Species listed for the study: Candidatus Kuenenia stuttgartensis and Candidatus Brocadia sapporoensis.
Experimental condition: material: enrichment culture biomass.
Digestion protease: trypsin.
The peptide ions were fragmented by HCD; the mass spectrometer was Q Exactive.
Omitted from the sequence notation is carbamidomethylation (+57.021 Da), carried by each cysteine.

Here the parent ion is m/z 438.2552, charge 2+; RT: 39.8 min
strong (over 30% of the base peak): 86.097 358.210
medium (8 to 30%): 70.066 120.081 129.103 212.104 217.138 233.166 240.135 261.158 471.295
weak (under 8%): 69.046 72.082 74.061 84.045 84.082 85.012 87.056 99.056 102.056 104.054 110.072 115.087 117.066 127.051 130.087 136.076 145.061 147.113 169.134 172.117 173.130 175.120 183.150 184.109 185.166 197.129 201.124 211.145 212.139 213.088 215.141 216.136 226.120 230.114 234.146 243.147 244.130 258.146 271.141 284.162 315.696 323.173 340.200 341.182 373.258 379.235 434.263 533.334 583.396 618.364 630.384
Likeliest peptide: GSLFIPNK - near certain
Chemical formula: C41H66N10O11; Precursor error: +5.2 ppm; Cleavages seen: 6 of 7; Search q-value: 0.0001; Taxon: Kuenenia stuttgartiensis; Residues the ladder does not order: G1-S2
Labelled peaks:
- 147.113: y1
- 261.158: y2
- 358.210: y3
- 471.295: y4
- 618.364: y5
- 145.061: b2
- 258.146: b3
- 129.103: y1-H2O
- 130.087: y1-NH3
- 243.147: y2-H2O
- 244.130: y2-NH3
- 340.200: y3-H2O
- 341.182: y3-NH3
- 127.051: b2-H2O
- 240.135: b3-H2O
- 117.066: a2
- 173.130: int. SL-CO
- 183.150: int. IP-CO
- 184.109: int. PN-CO
- 201.124: int. SL
- 211.145: int. IP
- 212.104: int. PN
- 70.066: Imm-P
- 84.082: Imm-K-NH3
- 86.097: Imm-L/I
- 87.056: Imm-N
- 120.081: Imm-F